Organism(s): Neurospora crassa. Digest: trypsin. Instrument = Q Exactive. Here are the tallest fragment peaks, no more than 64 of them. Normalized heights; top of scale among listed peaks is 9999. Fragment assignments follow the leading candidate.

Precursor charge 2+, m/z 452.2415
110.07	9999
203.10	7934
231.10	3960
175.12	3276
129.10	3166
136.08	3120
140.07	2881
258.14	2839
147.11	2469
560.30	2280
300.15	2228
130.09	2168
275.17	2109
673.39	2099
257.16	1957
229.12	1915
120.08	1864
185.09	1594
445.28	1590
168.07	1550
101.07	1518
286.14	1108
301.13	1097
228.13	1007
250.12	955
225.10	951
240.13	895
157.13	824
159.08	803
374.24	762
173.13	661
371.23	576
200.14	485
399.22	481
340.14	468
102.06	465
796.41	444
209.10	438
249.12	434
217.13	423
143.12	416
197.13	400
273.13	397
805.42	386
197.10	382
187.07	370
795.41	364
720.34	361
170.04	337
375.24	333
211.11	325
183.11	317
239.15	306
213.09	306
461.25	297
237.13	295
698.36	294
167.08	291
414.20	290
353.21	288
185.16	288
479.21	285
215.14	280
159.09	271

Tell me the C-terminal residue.
Lysine, K.

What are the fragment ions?
- 147.11: y1
- 275.17: y2
- 374.24: y3
- 445.28: y4
- 560.30: y5
- 673.39: y6
- 231.10: b2
- 129.10: y1-H2O
- 130.09: y1-NH3
- 257.16: y2-H2O
- 258.14: y2-NH3
- 213.09: b2-H2O
- 203.10: a2
- 286.14: DAV internal
- 300.15: IDA internal
- 399.22: IDAV internal
- 414.20: DAVQ internal
- 101.07: immonium Q
- 102.06: immonium E

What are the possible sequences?
1. TEIDAVQK [almost certain]

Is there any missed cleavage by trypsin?
No missed sites.

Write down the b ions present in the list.
b2.